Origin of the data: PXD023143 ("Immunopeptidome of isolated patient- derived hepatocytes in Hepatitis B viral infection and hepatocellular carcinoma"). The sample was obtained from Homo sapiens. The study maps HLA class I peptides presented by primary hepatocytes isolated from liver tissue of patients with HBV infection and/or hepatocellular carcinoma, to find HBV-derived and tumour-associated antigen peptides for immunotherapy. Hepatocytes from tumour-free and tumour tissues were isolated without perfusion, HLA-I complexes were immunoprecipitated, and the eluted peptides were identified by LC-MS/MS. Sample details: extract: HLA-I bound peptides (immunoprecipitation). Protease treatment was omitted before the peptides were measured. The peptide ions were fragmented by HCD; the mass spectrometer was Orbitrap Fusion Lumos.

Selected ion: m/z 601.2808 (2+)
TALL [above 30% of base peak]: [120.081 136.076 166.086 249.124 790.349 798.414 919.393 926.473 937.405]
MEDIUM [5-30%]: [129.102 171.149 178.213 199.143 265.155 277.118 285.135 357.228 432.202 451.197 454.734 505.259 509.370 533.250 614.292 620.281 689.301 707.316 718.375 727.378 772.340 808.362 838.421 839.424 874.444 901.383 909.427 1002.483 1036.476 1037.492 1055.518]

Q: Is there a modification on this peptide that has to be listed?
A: Modifications to report: none.

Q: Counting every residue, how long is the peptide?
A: Number of residues: 10.

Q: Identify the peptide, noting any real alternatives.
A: FHFTSSTEVF [confident, 99%]

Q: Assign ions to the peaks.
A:
120.081,imm(F)
166.086,y1
249.124,int(FT)
265.155,y2
285.135,b2
432.202,b3
505.259,a4
533.250,b4
620.281,b5
689.301,b6-H2O
707.316,b6
790.349,b7-H2O
808.362,b7
919.393,b8-H2O
937.405,b8
1036.476,b9
Further peaks fit a co-eluting peptide: FEQALREYF (2+, m/z 601.80): b2 277.118, y4 614.292, y5 727.378, y6 798.414, b7 874.444, y7 926.473, y8 1055.518